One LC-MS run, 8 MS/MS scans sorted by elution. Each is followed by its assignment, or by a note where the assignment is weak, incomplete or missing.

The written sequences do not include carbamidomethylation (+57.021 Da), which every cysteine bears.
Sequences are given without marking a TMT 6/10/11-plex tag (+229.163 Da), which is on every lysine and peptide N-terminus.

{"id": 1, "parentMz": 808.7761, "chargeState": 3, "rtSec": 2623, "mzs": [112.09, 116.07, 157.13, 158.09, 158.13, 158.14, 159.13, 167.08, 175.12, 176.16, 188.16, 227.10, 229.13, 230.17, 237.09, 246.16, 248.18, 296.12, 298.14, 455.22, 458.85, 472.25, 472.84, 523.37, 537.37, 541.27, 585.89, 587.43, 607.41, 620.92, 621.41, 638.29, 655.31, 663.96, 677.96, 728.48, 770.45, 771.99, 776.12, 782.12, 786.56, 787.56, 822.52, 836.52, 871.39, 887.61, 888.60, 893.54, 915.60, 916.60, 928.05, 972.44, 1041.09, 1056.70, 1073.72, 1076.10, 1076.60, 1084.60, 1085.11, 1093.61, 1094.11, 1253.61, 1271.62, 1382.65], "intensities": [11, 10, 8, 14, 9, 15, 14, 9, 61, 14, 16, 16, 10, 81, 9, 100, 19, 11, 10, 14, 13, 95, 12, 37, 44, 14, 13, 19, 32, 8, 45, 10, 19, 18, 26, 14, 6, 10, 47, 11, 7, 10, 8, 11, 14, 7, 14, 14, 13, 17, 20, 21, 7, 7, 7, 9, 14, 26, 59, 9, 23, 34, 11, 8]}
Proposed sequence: KKEPAITS[+79.9663]Q[+0.9840]NSPEAR, probability 0.45 / KKEPAITS[+79.9663]QN[+0.9840]SPEAR, probability 0.40
Labelled peaks for the leading candidate: 112.09 -> R-NH3 immonium; 158.09 -> y1-NH3; 175.12 -> y1; 227.10 -> int. EP; 229.13 -> y2-NH3; 230.17 -> whole tag; 246.16 -> y2; 298.14 -> int. EPA; 455.22 -> y4-NH3; 472.25 -> y4; 472.84 -> b2++; 537.37 -> b3++; 541.27 -> y5-H2O; 585.89 -> b4++; 587.43 -> b1; 621.41 -> b5++; 655.31 -> y6-H2O; 677.96 -> b6++; 728.48 -> b7++; 776.12 -> parent-H3PO4+++; 871.39 -> y8-H3PO4; 928.05 -> b11-H3PO4++; 972.44 -> y9-H3PO4; 1041.09 -> b13-H3PO4++; 1056.70 -> b3-NH3; 1073.72 -> b3; 1253.61 -> y12-H3PO4; 1382.65 -> y13-H3PO4

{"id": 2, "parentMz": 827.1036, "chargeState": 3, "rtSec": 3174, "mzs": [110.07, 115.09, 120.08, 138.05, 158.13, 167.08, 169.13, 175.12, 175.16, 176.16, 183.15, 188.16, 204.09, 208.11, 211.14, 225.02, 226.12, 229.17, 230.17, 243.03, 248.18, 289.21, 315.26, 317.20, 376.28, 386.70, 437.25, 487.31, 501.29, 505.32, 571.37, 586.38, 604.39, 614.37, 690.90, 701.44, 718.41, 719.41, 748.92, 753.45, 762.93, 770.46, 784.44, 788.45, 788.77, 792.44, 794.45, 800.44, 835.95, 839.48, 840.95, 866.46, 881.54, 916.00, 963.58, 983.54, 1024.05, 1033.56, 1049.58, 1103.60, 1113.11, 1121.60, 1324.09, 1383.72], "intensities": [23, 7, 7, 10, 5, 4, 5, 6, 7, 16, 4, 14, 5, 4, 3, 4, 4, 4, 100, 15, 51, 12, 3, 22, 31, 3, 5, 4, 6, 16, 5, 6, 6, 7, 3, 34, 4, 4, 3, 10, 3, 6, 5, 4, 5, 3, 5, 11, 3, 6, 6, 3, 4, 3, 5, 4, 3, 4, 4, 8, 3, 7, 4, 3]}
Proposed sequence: SPSIRPIQGSQGSSS[+79.9663]PVEK, probability 0.80 / SPSIRPIQGSQGSS[+79.9663]SPVEK, probability 0.15
Labelled peaks for the leading candidate: 230.17 -> whole tag; 289.21 -> a1; 317.20 -> b1; 376.28 -> y1; 487.31 -> y2-H2O; 501.29 -> b3; 505.32 -> y2; 586.38 -> y3-H2O; 604.39 -> y3; 614.37 -> b4; 690.90 -> b11++; 701.44 -> y4; 719.41 -> b12++; 753.45 -> b5-NH3; 762.93 -> b13++; 770.46 -> b5; 794.45 -> parent-H3PO4+++; 840.95 -> b15-H3PO4++; 963.58 -> b7-NH3

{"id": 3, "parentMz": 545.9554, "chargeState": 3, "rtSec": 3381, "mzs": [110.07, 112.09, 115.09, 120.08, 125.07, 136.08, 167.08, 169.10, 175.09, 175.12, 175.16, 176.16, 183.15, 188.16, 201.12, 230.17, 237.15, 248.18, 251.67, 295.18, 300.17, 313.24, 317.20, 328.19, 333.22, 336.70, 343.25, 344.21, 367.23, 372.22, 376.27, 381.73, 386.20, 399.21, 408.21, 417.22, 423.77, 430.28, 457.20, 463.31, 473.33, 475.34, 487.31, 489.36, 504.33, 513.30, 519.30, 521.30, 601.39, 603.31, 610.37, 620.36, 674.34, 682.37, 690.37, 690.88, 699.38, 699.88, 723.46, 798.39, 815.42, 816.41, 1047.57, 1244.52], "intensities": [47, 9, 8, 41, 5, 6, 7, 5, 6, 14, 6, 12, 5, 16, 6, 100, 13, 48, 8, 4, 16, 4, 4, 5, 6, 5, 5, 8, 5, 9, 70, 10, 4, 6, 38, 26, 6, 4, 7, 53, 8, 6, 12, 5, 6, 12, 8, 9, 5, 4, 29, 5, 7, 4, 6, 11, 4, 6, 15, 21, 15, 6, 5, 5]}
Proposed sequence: SRGST[+79.9663]N[+0.9840]LFSK, probability 0.75 / something unlisted, probability 0.25
Labelled peaks: 112.09 -> R-NH3 immonium; 120.08 -> F immonium; 230.17 -> whole tag; 237.15 -> b2++; 300.17 -> b4-H2O++; 317.20 -> b1; 376.27 -> y1; 408.21 -> b6-H3PO4++; 457.20 -> b6++; 463.31 -> y2; 513.30 -> parent-H3PO4+++; 610.37 -> y3; 723.46 -> y4; 815.42 -> b6-H3PO4

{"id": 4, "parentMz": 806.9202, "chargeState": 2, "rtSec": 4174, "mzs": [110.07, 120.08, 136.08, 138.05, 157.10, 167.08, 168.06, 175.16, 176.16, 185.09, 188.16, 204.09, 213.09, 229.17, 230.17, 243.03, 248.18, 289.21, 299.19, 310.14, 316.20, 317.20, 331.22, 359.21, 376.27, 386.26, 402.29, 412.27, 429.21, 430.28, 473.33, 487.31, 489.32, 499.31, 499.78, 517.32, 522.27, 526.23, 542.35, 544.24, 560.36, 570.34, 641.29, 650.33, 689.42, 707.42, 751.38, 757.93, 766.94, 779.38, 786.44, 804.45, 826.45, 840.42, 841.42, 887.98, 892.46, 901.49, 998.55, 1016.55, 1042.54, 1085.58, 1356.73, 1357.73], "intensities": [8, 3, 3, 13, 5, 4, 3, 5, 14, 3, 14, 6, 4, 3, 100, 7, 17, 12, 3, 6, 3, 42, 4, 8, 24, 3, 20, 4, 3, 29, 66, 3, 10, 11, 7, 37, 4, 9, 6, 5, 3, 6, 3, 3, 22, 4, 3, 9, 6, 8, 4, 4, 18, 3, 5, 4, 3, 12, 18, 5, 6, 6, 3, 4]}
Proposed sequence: SISPPDFS[+79.9663]PK, probability 0.99
Calculated monoisotopic mass: 1611.8315 Da
Error: -3.5 ppm
Share of listed intensity explained: 70%
Bonds covered: 6 of 9
Residues the ladder does not order: P4-D6, F7-S8
Labelled peaks: 120.08 -> F immonium; 157.10 -> int. SP-CO; 167.08 -> int. SP-H2O; 185.09 -> int. SP; 213.09 -> int. PD; 230.17 -> whole tag; 289.21 -> a1; 310.14 -> int. PPD; 317.20 -> b1; 376.27 -> y1; 402.29 -> a2; 412.27 -> b2-H2O; 430.28 -> b2; 473.33 -> y2; 489.32 -> a3; 499.31 -> b3-H2O; 499.78 -> y7-H3PO4++; 517.32 -> b3; 542.35 -> y3-H3PO4; 689.42 -> y4-H3PO4; 757.93 -> parent-H3PO4++; 804.45 -> y5-H3PO4; 826.45 -> b6; 901.49 -> y6-H3PO4; 998.55 -> y7-H3PO4; 1042.54 -> b8-H3PO4; 1085.58 -> y8-H3PO4

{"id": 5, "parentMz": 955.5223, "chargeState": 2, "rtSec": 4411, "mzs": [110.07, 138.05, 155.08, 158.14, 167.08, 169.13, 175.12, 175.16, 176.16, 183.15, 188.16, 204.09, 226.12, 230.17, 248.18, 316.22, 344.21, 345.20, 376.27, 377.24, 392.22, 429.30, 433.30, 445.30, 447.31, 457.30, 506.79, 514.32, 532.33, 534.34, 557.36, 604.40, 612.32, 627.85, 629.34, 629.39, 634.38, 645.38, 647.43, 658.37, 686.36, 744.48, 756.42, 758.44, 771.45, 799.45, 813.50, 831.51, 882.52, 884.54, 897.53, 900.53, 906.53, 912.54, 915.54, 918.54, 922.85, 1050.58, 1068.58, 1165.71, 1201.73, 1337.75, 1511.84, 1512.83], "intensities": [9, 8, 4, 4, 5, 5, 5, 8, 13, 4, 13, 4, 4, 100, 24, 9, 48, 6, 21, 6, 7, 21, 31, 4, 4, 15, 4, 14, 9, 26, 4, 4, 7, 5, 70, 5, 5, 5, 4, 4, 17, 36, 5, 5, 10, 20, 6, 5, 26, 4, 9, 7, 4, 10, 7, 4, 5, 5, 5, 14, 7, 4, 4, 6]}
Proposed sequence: NIGN[+0.9840]GIIS[+79.9663]SPLTGK, probability 0.90
Calculated monoisotopic mass: 1909.0327 Da
Error: -1.4 ppm
Share of listed intensity explained: 64%
Bonds covered: 13 of 13
Residues the ladder does not order: none
Labelled peaks: 230.17 -> whole tag; 316.22 -> a1; 344.21 -> b1; 376.27 -> y1; 429.30 -> a2; 433.30 -> y2; 457.30 -> b2; 514.32 -> b3; 534.34 -> y3; 612.32 -> b4-NH3; 629.34 -> b4; 647.43 -> y4; 658.37 -> a5; 686.36 -> b5; 744.48 -> y5; 771.45 -> a6; 799.45 -> b6; 813.50 -> y6-H2O; 831.51 -> y6; 884.54 -> a7; 900.53 -> y7-H3PO4; 906.53 -> parent-H3PO4++; 912.54 -> b7; 1068.58 -> b9-H3PO4

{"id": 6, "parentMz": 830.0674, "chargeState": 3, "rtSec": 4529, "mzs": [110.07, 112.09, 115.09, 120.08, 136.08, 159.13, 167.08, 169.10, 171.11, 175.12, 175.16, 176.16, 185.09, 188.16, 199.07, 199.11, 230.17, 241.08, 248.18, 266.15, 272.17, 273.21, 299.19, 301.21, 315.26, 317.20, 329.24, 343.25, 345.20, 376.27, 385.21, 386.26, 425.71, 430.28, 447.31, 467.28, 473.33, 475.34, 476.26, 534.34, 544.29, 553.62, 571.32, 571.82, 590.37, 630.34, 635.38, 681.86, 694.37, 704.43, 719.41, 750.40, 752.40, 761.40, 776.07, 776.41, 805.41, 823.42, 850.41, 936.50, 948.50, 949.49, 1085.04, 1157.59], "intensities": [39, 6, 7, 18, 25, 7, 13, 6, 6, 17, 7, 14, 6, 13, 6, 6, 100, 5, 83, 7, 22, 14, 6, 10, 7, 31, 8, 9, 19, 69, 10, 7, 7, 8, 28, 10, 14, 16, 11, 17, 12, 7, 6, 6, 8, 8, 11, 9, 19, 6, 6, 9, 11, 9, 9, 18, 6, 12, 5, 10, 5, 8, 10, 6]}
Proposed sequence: DM[+15.9949]ANRIS[+79.9663]AFGYLECSAK as its M+1 isotope, probability 0.60 / DM[+15.9949]ANRISAFGY[+79.9663]LECSAK as its M+1 isotope, probability 0.35
Labelled peaks for the leading candidate: 112.09 -> R-NH3 immonium; 120.08 -> F immonium; 136.08 -> Y immonium; 230.17 -> whole tag; 317.20 -> a1; 345.20 -> b1; 376.27 -> y1; 430.28 -> y2-NH3; 447.31 -> y2; 534.34 -> y3; 694.37 -> y4; 805.41 -> y5-H2O; 823.42 -> y5; 936.50 -> y6; 949.49 -> y15-H3PO4++

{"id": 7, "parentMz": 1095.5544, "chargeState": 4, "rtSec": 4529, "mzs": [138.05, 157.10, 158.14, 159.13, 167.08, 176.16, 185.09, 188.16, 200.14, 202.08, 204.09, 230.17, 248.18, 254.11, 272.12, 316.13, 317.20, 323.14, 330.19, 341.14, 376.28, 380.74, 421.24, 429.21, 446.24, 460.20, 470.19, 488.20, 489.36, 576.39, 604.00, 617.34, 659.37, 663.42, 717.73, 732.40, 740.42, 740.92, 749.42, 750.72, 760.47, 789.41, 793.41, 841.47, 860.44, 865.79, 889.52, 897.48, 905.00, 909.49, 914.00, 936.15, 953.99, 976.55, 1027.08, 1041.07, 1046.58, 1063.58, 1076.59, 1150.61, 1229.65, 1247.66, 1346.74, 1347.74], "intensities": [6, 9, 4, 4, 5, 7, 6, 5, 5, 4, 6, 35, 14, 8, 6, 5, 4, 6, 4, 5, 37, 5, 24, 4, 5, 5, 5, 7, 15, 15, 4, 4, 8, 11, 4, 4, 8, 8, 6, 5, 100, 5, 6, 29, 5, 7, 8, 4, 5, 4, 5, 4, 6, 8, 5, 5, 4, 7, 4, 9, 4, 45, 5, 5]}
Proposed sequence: SEGRIS[+79.9663]PKSDIT[+79.9663]DTGLAQSNNLQVPSSSEPSSLK as its M+2 isotope, probability 0.25 / SEGRIS[+79.9663]PKS[+79.9663]DITDTGLAQSNNLQVPSSSEPSSLK as its M+2 isotope, probability 0.25 / SEGRIS[+79.9663]PKSDITDTGLAQS[+79.9663]NNLQVPSSSEPSSLK as its M+2 isotope, probability 0.25 / SEGRIS[+79.9663]PKSDITDT[+79.9663]GLAQSNNLQVPSSSEPSSLK as its M+2 isotope, probability 0.15
Labelled peaks for the leading candidate: 157.10 -> int. PS-CO; 167.08 -> int. PS-H2O; 185.09 -> int. PS; 202.08 -> int. SN; 230.17 -> whole tag; 254.11 -> int. PSS-H2O; 272.12 -> int. PSS; 316.13 -> int. SNN; 317.20 -> b1; 330.19 -> b4++; 376.28 -> y1; 380.74 -> y5++; 421.24 -> b6-H3PO4++; 429.21 -> int. SNNL; 446.24 -> b2; 488.20 -> int. PSSSE; 489.36 -> y2; 576.39 -> y3; 659.37 -> b4; 663.42 -> y4; 749.42 -> b10-H3PO4++; 760.47 -> y5; 789.41 -> b10-H2O++; 841.47 -> b6-H3PO4; 889.52 -> y6; 953.99 -> b13-H3PO4++; 976.55 -> y7; 1063.58 -> y8; 1150.61 -> y9; 1229.65 -> y10-H2O; 1247.66 -> y10; 1346.74 -> y11; 1347.74 -> y11 13C

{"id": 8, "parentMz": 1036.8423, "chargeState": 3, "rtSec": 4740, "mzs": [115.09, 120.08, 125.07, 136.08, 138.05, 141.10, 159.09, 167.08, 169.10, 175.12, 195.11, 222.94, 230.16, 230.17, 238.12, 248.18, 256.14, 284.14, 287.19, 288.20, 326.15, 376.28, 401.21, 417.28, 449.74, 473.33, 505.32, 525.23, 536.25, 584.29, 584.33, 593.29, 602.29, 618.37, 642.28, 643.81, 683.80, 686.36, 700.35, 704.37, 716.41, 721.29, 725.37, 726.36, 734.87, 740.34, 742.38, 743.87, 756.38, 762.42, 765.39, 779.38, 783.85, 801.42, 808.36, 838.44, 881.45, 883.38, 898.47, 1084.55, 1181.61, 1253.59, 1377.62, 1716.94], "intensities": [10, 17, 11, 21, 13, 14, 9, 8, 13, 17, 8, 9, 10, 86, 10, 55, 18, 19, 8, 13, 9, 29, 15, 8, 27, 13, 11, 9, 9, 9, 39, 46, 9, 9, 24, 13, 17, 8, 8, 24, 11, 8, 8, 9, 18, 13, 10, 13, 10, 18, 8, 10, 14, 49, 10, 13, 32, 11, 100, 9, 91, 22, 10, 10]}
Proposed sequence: RES[+79.9663]GSGPSTDTLSAASLPWPPGSSQLGR as its M+1 isotope, probability 0.65 / RESGS[+79.9663]GPSTDTLSAASLPWPPGSSQLGR as its M+1 isotope, probability 0.20 / something unlisted, probability 0.15
Labelled peaks for the leading candidate: 159.09 -> W immonium; 175.12 -> y1; 195.11 -> int. PP; 230.17 -> whole tag; 256.14 -> int. PW-CO; 284.14 -> int. PW; 401.21 -> y8++; 449.74 -> y9++; 525.23 -> b8-H2O++; 584.33 -> b3-H3PO4; 593.29 -> b10-H3PO4++; 642.28 -> b10++; 643.81 -> b11-H3PO4++; 683.80 -> b11-H2O++; 686.36 -> y7-H2O; 700.35 -> b12-H3PO4++; 704.37 -> y7; 740.34 -> b12-H2O++; 743.87 -> b13-H3PO4++; 783.85 -> b13-H2O++; 801.42 -> y8; 808.36 -> b5-H2O; 881.45 -> y9-NH3; 883.38 -> b6; 898.47 -> y9; 1084.55 -> y10; 1181.61 -> y11

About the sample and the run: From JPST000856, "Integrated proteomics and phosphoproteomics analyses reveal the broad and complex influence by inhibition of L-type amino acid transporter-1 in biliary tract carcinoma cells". The sample under study is from Homo sapiens. Experimental condition: strain: KKU-213; material: biliary tract cancer cells; extract: IMAC phosphopeptide enrichment. The proteins had been digested by trypsin. The peptides were measured on Q Exactive.